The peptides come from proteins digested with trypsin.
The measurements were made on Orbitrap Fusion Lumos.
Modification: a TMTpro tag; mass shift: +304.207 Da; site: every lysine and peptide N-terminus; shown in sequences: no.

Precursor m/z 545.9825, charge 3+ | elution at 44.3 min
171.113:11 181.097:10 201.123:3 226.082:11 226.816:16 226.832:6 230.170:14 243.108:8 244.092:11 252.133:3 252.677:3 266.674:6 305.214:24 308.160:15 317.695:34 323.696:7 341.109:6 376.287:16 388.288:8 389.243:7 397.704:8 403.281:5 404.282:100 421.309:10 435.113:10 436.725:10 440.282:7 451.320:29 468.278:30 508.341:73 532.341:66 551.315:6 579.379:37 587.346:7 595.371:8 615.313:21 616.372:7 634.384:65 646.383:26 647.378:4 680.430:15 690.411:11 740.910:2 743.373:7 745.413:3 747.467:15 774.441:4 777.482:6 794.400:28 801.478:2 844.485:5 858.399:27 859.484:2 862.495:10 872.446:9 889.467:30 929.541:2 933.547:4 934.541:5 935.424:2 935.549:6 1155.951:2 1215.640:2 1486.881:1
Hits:
1. VQNQDLGS(-h2o)GK | 0.50
2. something else | 0.50
Neutral mass: 1634.926 Da
Ions assigned: 171.113 int LG | 243.108 int QN | 244.092 int QD | 305.214 cleaved tag | 317.695 y4^2 | 376.287 a1 | 404.282 b1 | 451.320 y1 | 508.341 y2 | 532.341 b2 | 616.372 y4-H2O | 634.384 y4 | 646.383 b3 | 747.467 y5 | 774.441 b4 | 844.485 y6-H2O | 862.495 y6 | 872.446 b5-NH3 | 889.467 b5